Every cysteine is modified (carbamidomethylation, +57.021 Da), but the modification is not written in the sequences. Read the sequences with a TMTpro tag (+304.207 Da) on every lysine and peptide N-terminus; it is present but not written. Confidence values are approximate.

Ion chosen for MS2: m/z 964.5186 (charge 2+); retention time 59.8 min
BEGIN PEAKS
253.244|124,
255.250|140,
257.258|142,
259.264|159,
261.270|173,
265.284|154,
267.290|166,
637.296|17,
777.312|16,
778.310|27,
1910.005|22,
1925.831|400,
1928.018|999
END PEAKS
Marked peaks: 1928.02 p
Assignment: PGSGSSEEQVSGAK
Estimated probability: 0.60
Other candidates: something else (0.40)

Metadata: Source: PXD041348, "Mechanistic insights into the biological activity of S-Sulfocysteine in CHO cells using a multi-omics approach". The material is from Cricetulus griseus. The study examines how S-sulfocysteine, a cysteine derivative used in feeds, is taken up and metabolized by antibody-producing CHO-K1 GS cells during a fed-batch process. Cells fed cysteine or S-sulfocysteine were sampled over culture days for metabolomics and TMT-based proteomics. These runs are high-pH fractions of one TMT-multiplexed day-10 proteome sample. Experimental condition: run type: fraction series; strain: CHO-K1 GS; material: cells; extract: tryptic peptides, high pH reversed-phase fraction; fraction: fraction 1. The digest was prepared with trypsin. Spectra were acquired on timsTOF Pro.